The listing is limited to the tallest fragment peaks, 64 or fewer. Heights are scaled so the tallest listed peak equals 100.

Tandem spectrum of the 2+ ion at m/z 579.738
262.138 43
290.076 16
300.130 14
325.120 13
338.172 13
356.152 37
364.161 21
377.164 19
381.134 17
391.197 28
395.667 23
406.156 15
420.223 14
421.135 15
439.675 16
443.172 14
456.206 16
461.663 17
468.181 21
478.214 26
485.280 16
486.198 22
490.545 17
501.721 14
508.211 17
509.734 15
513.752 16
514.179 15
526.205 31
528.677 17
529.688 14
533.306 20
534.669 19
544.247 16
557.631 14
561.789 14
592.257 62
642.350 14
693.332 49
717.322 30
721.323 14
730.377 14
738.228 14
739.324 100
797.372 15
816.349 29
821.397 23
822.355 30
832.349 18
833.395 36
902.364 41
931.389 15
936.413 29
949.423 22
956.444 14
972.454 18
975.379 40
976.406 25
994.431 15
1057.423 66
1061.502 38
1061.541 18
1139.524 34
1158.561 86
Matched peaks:
m/z 262.138: y(2)
m/z 377.164: y(3)
m/z 478.214: y(4)
m/z 592.257: y(5)
m/z 739.324: y(6)
m/z 1057.423: y(9)
Potential peptides:
  TGNM[+15.9949]FNTDDK, almost certain, 99%
PTMs: oxidation on M4
Chemical formula: C46H71N13O20S
Order taken from the database: G2-M4, D9-K10

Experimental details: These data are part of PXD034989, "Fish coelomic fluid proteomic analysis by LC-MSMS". The study characterises the proteome of rainbow trout coelomic fluid and looks for proteins that explain why salmonid eggs stay viable after ovulation. Coelomic fluid from three salmonid species was compared with ovarian fluid from non-salmonid fishes. Rainbow trout coelomic fluid was also fractionated by gel filtration and anion exchange, and the fractions that preserved egg viability were analysed. Digestion: trypsin. Data acquired on timsTOF Pro.